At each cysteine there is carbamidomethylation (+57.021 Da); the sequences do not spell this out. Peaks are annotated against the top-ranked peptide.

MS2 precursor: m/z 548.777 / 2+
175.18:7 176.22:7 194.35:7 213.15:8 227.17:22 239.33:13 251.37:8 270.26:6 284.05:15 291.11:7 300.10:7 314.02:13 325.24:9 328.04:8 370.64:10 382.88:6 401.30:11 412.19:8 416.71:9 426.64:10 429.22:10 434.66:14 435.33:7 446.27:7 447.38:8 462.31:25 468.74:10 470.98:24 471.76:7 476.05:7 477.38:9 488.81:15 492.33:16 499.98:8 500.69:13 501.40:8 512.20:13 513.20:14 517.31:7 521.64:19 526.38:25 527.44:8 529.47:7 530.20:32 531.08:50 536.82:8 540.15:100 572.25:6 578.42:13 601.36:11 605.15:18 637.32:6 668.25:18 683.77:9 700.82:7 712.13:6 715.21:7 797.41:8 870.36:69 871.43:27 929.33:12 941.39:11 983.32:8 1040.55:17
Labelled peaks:
| m/z | ion |
|---|---|
| 668.25 | y6 |
| 870.36 | y8 |
| 983.32 | y9 |
| 492.33 | y9 2+ |
| 227.17 | b2 |
| 314.02 | b3 |
| 429.22 | b4 |
| 526.38 | b5 |
| 401.30 | a4 |
| 540.15 | p-H2O 2+ |
| 527.44 | b5 isotope |
| 871.43 | y8 isotope |
ID: ILSDPSDDTK(+6) - confident, 98%
Modified residues: a heavy SILAC label on K10 | Calculated mass: 1095.5391 Da | Intensity explained: 36% | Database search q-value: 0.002 | Neutral mass: 1095.539 Da

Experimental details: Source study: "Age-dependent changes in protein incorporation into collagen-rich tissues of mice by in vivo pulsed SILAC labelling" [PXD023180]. Organism: Mus musculus. Bone/cartilage: DTT/IAA, 4 M GuHCl, trypsin; plasma and cryomilled skin: urea/SDS extraction, methanol/chloroform precipitation, trypsin; C18 SPE. Nano-LC (50 cm EASY-Spray, 60 min gradient) on Orbitrap Fusion Lumos or Q Exactive HF. Recorded for this sample: treatment: pulsed SILAC heavy lysine diet. The protease used was trypsin. For these spectra the fragmentation method was CID. Low-resolution MS/MS; allow 0.5 m/z on fragment masses.